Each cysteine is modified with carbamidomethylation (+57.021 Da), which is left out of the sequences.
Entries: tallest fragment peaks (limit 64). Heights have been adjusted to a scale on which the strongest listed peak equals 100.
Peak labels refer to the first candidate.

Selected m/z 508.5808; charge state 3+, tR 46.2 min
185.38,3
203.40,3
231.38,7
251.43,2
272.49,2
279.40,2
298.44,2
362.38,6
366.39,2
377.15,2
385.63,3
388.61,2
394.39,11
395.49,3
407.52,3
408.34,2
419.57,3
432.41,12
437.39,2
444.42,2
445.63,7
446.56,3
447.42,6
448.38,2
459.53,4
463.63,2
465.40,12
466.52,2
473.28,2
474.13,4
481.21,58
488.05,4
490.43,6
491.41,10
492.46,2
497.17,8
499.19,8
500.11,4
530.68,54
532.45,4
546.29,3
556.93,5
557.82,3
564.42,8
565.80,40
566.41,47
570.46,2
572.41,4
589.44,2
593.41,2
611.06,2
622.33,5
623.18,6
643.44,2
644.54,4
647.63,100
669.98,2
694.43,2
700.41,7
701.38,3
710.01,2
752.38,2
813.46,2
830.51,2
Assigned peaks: 272.49: y2, 532.45: y4, 445.63: y7++, 481.21: y8++, 530.68: y9++, 565.80: y10++, 647.63: y11++, 231.38: b2, 394.39: b3, 465.40: b4, 564.42: b5, 570.46: b10++, 395.49: b3 isotope, 466.52: b4 isotope
Candidate: DDYAVAHYGFLPR
Match confidence: confident, 99%
PTMs: none
Monoisotopic mass: 1522.7205 Da
Intensity explained: 59%
Protein: Uncharacterized protein (CHLRE_12g503450v5, A8IJK6)
Position in protein: 246-258

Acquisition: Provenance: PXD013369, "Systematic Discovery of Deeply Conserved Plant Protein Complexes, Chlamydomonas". The sample was sourced from Chlamydomonas reinhardtii. The sample: run type: fraction series; material: whole cells; fraction: 50. The digest was prepared with trypsin. The data were collected using CID fragmentation. Fragment masses are of low resolution, good to about 0.5 m/z.